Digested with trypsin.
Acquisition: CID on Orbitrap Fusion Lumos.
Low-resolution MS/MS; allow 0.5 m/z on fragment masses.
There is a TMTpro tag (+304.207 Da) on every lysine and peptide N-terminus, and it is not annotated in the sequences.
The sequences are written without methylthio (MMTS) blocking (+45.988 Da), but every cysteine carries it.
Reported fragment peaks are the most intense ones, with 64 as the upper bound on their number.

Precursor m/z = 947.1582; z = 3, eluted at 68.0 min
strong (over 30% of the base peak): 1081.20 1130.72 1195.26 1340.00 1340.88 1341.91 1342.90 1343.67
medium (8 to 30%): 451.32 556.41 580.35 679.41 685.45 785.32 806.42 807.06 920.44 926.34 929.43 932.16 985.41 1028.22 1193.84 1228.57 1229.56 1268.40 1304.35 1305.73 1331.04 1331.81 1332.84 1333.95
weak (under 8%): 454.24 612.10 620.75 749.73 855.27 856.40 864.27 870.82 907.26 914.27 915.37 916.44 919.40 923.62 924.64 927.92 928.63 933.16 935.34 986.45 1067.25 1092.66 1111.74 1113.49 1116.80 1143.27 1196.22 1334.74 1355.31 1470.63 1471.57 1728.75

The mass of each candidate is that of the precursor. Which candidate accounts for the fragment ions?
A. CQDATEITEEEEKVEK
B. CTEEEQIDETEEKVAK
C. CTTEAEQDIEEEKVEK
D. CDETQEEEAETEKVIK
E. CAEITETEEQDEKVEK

The answer is CTTEAEQDIEEEKVEK, option C.

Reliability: firm
Marked peaks:
- b15^2, 1195.26
- b14^2, 1130.72
- b13^2, 1081.20
- y8^2, 806.42
- b8, 1228.57
- y6^2, 685.45
- y3, 679.41
- y2, 580.35
- y12^2, 1028.22
- y1, 451.32
- b6, 985.41
- b4, 785.32
- y15^2, 1193.84
- y4^2, 556.41
- b8 M+1, 1229.56
- b5, 856.40
- b10, 1470.63
- b7, 1113.49
- y10^2, 927.92
- y9^2, 864.27
- y14^2, 1143.27
- y13^2, 1092.66
- y4, 1111.74
- b12, 1728.75
- b6 M+1, 986.45
- b10 M+1, 1471.57
- b1, 454.24